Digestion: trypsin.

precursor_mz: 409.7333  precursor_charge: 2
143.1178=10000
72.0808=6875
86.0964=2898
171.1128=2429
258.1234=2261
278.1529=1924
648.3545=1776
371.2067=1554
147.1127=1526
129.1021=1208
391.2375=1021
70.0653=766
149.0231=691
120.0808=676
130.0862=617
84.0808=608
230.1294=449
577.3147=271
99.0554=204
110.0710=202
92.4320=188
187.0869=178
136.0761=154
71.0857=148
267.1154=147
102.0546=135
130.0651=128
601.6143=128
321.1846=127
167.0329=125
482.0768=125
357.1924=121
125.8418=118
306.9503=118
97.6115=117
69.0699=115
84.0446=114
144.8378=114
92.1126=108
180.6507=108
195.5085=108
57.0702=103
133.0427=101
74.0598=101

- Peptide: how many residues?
  Its length is 7 residues.

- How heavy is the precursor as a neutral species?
  817.452 Da; that is (m/z − 1.00728) times 2.

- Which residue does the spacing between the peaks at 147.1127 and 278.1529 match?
  A difference of 131.0402 is observed; it matches methionine (M), residue mass 131.0405.

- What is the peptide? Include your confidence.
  {"AVAWLMK": 0.98}

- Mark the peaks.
  143.12 -> a2 | 72.08 -> Imm-V | 86.10 -> Imm-L/I | 171.11 -> b2 | 258.12 -> int. AW | 278.15 -> y2 | 648.35 -> y5 | 371.21 -> int. AWL | 147.11 -> y1 | 129.10 -> y1-H2O | 391.24 -> y3 | 130.09 -> y1-NH3 | 84.08 -> Imm-K-NH3 | 230.13 -> int. AW-CO | 577.31 -> y4 | 357.19 -> int. VAW